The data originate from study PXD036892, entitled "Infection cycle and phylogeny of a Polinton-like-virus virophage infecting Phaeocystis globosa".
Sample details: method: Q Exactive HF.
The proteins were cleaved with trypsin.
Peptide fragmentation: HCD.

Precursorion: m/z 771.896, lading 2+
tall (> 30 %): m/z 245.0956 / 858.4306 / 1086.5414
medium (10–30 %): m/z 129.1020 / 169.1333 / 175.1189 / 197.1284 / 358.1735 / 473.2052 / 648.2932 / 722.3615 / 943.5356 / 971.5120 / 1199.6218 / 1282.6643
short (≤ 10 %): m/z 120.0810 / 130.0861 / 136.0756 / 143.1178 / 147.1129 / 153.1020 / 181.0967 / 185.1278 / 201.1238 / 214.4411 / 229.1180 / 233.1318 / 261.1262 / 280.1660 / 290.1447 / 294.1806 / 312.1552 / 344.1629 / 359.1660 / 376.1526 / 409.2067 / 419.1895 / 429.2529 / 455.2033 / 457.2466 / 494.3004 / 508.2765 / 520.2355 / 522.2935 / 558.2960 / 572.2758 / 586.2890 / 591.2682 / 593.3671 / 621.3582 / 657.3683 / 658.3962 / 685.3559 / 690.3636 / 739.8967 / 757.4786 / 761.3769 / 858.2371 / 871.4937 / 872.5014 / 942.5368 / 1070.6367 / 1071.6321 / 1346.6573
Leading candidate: VPM(ox)IDLPLGATEDR (confident)
PTMs: oxidation on M3
Chemical formula: C66H111N17O23S
Monoisotopic mass: 1541.7759 Da
Intensity explained: 74%
Cleavages seen: 13 of 13
Interpreted peaks: y8+ (858.4306); y10+ (1086.5414); internal PM(ox) (245.0956); y9+ (971.5120); y11+ (1199.6218); internal PM(ox)ID (473.2052); y1+ (175.1189); y13++ (722.3615); y6+ (648.2932); a2+ (169.1333); b2+ (197.1284); y12-CH4SO+ (1282.6643); internal PM(ox)IDL (586.2890); b5+ (572.2758); y2+ (290.1447); y12+ (1346.6573); internal M(ox)ID (376.1526); internal ID (229.1180); b3+ (344.1629); b3-CH4SO+ (280.1660); y13-CH4SO++ (690.3636); y4+ (520.2355); b4+ (457.2466); b6+ (685.3559); y5+ (591.2682); b5-CH4SO+ (508.2765); internal M(ox)I-CO (233.1318); y7+ (761.3769); internal M(ox)I (261.1262); a4+ (429.2529); b6-CH4SO+ (621.3582); precursor-CH4SO++ (739.8967); internal ID-CO (201.1238); y3+ (419.1895)